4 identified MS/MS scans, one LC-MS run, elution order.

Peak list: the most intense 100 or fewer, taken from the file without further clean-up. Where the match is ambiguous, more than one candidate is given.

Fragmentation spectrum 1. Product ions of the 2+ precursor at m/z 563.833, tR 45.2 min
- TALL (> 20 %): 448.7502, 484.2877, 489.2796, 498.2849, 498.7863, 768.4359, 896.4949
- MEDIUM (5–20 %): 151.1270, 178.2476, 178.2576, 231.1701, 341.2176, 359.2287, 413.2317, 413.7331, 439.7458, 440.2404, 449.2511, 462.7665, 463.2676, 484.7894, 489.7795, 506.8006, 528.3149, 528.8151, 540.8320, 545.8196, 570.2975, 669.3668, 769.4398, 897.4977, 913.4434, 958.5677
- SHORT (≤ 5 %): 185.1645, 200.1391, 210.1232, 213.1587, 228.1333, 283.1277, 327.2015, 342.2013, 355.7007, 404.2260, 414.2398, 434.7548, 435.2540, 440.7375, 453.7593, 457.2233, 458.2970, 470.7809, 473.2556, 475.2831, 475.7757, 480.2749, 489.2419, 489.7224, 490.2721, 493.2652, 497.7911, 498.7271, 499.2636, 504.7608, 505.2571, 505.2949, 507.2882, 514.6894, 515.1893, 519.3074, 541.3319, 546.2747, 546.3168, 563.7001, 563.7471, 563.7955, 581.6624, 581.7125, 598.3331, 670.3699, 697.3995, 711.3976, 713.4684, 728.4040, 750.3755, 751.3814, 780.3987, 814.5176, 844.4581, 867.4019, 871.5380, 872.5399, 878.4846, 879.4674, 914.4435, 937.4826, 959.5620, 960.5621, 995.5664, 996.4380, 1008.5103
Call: APSGTRVVQVL - 99%
PTMs: none
Chemical formula: C49H87N15O15
Calculated monoisotopic mass: 1125.6506 Da
Bonds covered: 10 of 10
Protein match: Protocadherin gamma-C3 (PCDHGC3, Q9UN70)
Species: Homo sapiens
Measured neutral mass: 1125.651 Da
Fragment assignments: 228.13: a3 | 231.17: y2 | 327.20: internal VVQ | 341.22: y3-H2O | 342.20: y3-NH3 | 359.23: y3 | 439.75: b9-H2O^2+ | 440.24: b9-NH3^2+ | 448.75: b9^2+ | 449.25: b9^2+ 13C | 458.30: y4 | 470.78: y9-H2O^2+ | 489.28: b10-H2O^2+ | 489.78: b10-H2O^2+ 13C | 498.28: b10^2+ | 498.79: b10^2+ 13C | 499.26: internal PSGTR | 519.31: y10-H2O^2+ | 528.31: y10^2+ | 528.82: y10^2+ 13C | 570.30: b6 | 598.33: internal PSGTRV | 669.37: b7 | 670.37: b7 13C | 713.47: y6 | 768.44: b8 | 769.44: b8 13C | 814.52: y7 | 871.54: y8 | 872.54: y8 13C | 878.48: b9-H2O | 879.47: b9-NH3 | 896.49: b9 | 897.50: b9 13C | 958.57: y9 | 995.57: b10
Likely also present: VLYPHEPTAV (2+, m/z 563.30): 213.16: b2 | 750.38: y7 | 913.44: y8 | 937.48: b8 | 1008.51: b9

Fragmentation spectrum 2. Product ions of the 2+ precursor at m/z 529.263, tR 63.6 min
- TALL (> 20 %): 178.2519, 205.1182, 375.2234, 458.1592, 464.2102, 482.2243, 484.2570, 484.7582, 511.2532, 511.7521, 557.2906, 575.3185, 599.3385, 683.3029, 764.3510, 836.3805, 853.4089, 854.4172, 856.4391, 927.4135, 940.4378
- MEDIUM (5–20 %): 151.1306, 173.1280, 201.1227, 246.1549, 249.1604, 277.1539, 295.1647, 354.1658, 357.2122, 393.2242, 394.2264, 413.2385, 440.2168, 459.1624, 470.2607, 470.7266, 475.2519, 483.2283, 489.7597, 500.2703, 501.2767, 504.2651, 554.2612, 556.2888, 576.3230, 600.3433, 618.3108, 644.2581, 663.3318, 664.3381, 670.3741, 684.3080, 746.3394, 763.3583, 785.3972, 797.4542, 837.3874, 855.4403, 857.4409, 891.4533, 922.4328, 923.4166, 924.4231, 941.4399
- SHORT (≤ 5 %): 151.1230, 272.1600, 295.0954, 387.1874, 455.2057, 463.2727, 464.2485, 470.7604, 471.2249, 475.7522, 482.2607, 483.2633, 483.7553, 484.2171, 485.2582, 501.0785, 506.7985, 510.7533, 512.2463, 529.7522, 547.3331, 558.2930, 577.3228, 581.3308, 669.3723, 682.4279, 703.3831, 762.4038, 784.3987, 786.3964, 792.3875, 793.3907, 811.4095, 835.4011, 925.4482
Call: YLYNEGLSV - 99%
PTMs: none
Chemical formula: C49H72N10O16
Calculated monoisotopic mass: 1056.5128 Da
Bonds covered: 6 of 8
Protein match: Cyclin-F (CCNF, P41002)
Species: Homo sapiens
Measured neutral mass: 1056.511 Da
Fragment assignments: 205.12: y2 | 249.16: a2 | 277.15: b2 | 357.21: y4-H2O | 375.22: y4 | 440.22: b3 | 504.27: y5 | 554.26: b4 | 618.31: y6 | 683.30: b5 | 684.31: b5 13C | 763.36: y7-H2O | 764.35: y7-NH3 | 835.40: b7-H2O | 836.38: b7-NH3 | 837.39: b7-NH3 13C | 853.41: b7 | 854.42: b7 13C | 922.43: b8-H2O | 923.42: b8-NH3 | 924.42: b8-NH3 13C | 940.44: b8 | 941.44: b8 13C
Likely also present: SLADLYFRA (2+, m/z 528.28): 201.12: b2 | 246.15: y2 | 272.16: b3 | 387.19: b4 | 393.22: y3 | 500.27: b5 | 556.29: y4 | 663.33: b6 | 669.37: y5 | 784.40: y6 | 855.44: y7

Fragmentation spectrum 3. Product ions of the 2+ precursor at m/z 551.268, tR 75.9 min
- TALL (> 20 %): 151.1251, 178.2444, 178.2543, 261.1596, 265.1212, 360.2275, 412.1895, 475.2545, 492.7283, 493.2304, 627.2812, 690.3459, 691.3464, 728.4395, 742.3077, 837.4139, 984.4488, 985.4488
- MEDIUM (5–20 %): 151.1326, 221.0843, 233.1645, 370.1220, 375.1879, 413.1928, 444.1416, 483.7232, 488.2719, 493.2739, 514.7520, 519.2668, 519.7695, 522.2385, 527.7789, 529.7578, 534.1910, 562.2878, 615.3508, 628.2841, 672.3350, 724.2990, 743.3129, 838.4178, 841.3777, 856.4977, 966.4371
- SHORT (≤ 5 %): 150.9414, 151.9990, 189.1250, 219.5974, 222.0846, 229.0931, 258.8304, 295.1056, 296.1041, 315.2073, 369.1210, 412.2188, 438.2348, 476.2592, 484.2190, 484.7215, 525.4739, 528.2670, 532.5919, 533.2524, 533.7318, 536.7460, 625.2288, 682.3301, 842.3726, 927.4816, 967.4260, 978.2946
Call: FLVDSQFM[+15.9949]V - 99%
PTMs: oxidation on M8
Chemical formula: C51H76N10O15S
Calculated monoisotopic mass: 1100.5212 Da
Bonds covered: 7 of 8
Protein match: GPN-loop GTPase 3 (GPN3, Q9UHW5)
Species: Homo sapiens
Measured neutral mass: 1100.521 Da
Fragment assignments: 233.16: a2 | 261.16: b2 | 265.12: y2 | 360.23: b3 | 412.19: y3 | 413.19: y3 13C | 475.25: b4 | 476.26: b4 13C | 519.27: prec-CH4SO^2+ | 519.77: prec-CH4SO^2+ 13C | 522.24: y4-H2O | 562.29: b5 | 627.28: y5 | 628.28: y5 13C | 672.34: b6-H2O | 690.35: b6 | 691.35: b6 13C | 724.30: y6-H2O | 742.31: y6 | 743.31: y6 13C | 837.41: b7 | 838.42: b7 13C | 841.38: y7 | 966.44: b8-H2O | 967.43: b8-NH3 | 984.45: b8 | 985.45: b8 13C

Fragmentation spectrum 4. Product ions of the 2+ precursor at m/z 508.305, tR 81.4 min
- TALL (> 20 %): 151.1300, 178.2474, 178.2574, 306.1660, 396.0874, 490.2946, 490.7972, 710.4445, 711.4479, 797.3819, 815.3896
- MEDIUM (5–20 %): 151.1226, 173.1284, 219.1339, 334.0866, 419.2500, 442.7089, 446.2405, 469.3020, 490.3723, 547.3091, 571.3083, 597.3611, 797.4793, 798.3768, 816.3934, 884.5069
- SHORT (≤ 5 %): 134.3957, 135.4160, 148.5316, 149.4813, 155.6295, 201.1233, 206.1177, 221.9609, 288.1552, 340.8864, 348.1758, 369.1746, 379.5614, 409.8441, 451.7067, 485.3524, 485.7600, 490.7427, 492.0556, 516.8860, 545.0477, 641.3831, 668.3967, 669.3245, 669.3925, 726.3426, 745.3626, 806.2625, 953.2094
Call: LLLEQISSL - 99%
PTMs: none
Chemical formula: C46H82N10O15
Calculated monoisotopic mass: 1014.5961 Da
Bonds covered: 5 of 8
Protein match: Mdm2-binding protein (MTBP, Q96DY7)
Species: Homo sapiens
Measured neutral mass: 1014.595 Da
Fragment assignments: 201.12: y2-H2O | 219.13: y2 | 288.16: y3-H2O | 306.17: y3 | 419.25: y4 | 469.30: b4 | 547.31: y5 | 597.36: b5 | 710.44: b6 | 711.45: b6 13C | 797.48: b7 | 884.51: b8

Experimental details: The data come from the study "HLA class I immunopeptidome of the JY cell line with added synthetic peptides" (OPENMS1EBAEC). The sample was taken from Homo sapiens. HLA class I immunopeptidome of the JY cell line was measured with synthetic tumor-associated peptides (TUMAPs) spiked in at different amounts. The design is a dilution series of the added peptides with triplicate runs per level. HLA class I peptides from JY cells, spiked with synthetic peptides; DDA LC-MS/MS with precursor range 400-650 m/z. Conditions of this sample: strain: JY cell line. Protease: none. Fragmentation technique: CID.